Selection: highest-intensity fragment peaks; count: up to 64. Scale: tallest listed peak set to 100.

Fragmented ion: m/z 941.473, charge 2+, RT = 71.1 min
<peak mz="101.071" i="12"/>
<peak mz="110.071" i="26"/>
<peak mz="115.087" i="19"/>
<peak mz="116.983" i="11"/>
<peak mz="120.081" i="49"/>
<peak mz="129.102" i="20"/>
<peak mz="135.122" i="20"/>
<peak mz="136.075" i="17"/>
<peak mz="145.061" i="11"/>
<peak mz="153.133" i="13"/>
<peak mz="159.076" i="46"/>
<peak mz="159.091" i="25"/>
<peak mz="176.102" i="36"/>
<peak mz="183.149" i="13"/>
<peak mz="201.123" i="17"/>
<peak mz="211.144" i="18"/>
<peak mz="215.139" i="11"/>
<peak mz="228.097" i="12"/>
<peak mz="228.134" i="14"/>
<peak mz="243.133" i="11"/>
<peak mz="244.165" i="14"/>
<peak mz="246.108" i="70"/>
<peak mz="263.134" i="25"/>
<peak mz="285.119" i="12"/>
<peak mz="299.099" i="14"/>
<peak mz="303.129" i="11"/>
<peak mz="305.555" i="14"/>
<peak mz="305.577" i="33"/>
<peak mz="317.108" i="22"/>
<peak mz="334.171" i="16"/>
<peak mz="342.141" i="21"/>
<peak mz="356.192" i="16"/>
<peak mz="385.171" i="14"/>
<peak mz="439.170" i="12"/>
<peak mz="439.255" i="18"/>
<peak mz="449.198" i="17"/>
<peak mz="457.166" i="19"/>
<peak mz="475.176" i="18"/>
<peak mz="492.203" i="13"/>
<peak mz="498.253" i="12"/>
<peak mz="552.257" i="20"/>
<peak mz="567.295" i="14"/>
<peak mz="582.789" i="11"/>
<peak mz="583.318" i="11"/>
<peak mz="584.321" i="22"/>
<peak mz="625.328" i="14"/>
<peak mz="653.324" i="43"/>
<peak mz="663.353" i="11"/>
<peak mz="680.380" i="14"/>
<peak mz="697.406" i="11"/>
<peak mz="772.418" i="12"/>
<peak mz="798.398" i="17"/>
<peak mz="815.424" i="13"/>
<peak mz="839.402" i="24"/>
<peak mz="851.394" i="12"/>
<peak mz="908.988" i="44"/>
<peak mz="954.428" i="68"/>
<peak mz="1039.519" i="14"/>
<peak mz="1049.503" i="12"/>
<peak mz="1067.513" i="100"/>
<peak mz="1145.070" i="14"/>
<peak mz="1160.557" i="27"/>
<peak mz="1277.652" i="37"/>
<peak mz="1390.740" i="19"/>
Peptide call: DSVTLHWDLPLIDGGSR[+0.9840]
Match confidence: high, 90%
Modified residues: citrullination on R17 | Chemical formula: C83H128N22O28 | Backbone bonds with an ion: 9 of 16 | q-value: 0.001 | Protein: Titin (Ttn, A2ASS6) | Protein's organism: Mus musculus
Peak assignments:
<peak mz="101.071" i="12"/> [?]
<peak mz="110.071" i="26"/> [Imm-H]
<peak mz="115.087" i="19"/> [?]
<peak mz="116.983" i="11"/> [?]
<peak mz="120.081" i="49"/> [?]
<peak mz="129.102" i="20"/> [?]
<peak mz="135.122" i="20"/> [?]
<peak mz="136.075" i="17"/> [?]
<peak mz="145.061" i="11"/> [int. GS]
<peak mz="153.133" i="13"/> [?]
<peak mz="159.076" i="46"/> [y1-NH3]
<peak mz="159.091" i="25"/> [Imm-W]
<peak mz="176.102" i="36"/> [y1]
<peak mz="183.149" i="13"/> [int. LP-CO]
<peak mz="201.123" i="17"/> [int. VT]
<peak mz="211.144" i="18"/> [int. LP]
<peak mz="215.139" i="11"/> [int. TL]
<peak mz="228.097" i="12"/> [?]
<peak mz="228.134" i="14"/> [?]
<peak mz="243.133" i="11"/> [?]
<peak mz="244.165" i="14"/> [?]
<peak mz="246.108" i="70"/> [y2-NH3]
<peak mz="263.134" i="25"/> [y2]
<peak mz="285.119" i="12"/> [?]
<peak mz="299.099" i="14"/> [?]
<peak mz="303.129" i="11"/> [y3-NH3]
<peak mz="305.555" i="14"/> [?]
<peak mz="305.577" i="33"/> [?]
<peak mz="317.108" i="22"/> [int. DGGS]
<peak mz="334.171" i="16"/> [?]
<peak mz="342.141" i="21"/> [?]
<peak mz="356.192" i="16"/> [?]
<peak mz="385.171" i="14"/> [b4-H2O]
<peak mz="439.170" i="12"/> [int. HWD]
<peak mz="439.255" i="18"/> [int. DLPL]
<peak mz="449.198" i="17"/> [?]
<peak mz="457.166" i="19"/> [?]
<peak mz="475.176" i="18"/> [y5-NH3]
<peak mz="492.203" i="13"/> [y5]
<peak mz="498.253" i="12"/> [b5-H2O]
<peak mz="552.257" i="20"/> [int. LHWD]
<peak mz="567.295" i="14"/> [?]
<peak mz="582.789" i="11"/> [b10^2]
<peak mz="583.318" i="11"/> [?]
<peak mz="584.321" i="22"/> [?]
<peak mz="625.328" i="14"/> [a6]
<peak mz="653.324" i="43"/> [b6]
<peak mz="663.353" i="11"/> [?]
<peak mz="680.380" i="14"/> [?]
<peak mz="697.406" i="11"/> [?]
<peak mz="772.418" i="12"/> [?]
<peak mz="798.398" i="17"/> [y8-NH3]
<peak mz="815.424" i="13"/> [y8]
<peak mz="839.402" i="24"/> [b7]
<peak mz="851.394" i="12"/> [?]
<peak mz="908.988" i="44"/> [?]
<peak mz="954.428" i="68"/> [b8]
<peak mz="1039.519" i="14"/> [a9]
<peak mz="1049.503" i="12"/> [b9-H2O]
<peak mz="1067.513" i="100"/> [b9]
<peak mz="1145.070" i="14"/> [?]
<peak mz="1160.557" i="27"/> [?]
<peak mz="1277.652" i="37"/> [b11]
<peak mz="1390.740" i="19"/> [b12]

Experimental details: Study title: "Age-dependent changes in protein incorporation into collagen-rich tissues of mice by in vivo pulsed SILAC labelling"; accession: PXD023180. Sampled organism(s): Mus musculus. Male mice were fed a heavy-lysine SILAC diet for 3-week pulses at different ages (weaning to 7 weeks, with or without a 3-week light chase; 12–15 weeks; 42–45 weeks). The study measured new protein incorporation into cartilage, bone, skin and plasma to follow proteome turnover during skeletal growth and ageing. Experimental condition: treatment: pulsed SILAC heavy lysine diet. The digest was prepared with trypsin. Method used for fragmentation: HCD.